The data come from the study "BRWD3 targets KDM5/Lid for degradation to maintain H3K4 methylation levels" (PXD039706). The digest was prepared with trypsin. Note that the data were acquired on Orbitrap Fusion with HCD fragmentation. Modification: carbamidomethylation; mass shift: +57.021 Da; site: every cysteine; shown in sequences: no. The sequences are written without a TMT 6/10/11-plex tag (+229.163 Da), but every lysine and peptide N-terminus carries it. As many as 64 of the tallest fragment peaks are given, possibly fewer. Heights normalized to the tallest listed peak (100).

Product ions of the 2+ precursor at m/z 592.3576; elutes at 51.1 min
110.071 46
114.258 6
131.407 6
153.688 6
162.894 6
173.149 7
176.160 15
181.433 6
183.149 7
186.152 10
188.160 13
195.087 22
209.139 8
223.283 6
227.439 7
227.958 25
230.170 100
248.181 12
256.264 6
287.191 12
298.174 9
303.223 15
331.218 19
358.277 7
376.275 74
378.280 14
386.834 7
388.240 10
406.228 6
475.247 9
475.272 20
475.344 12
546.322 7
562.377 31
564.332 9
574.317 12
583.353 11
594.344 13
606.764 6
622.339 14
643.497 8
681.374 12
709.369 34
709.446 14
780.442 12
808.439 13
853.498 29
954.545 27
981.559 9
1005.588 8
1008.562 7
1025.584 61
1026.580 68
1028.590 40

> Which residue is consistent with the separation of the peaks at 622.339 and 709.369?
Subtraction gives 87.030, which matches the residue mass of serine (S) (87.032).

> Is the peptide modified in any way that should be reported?
No.

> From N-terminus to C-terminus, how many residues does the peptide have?
It has 7 residues.

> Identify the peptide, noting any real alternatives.
  TGSFSVK - 99%

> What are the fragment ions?
376.275	y(1)
475.344	y(2)
562.377	y(3)
709.446	y(4)
853.498	y(6)
331.218	b(1)
388.240	b(2)
475.272	b(3)
622.339	b(4)
709.369	b(5)
808.439	b(6)
303.223	a(1)
594.344	a(4)
681.374	a(5)
780.442	a(6)
583.353	precursor-H2O 2+
230.170	whole tag

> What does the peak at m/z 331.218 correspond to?
m/z 331.218 is b(1): the first residue (T), charge 1+.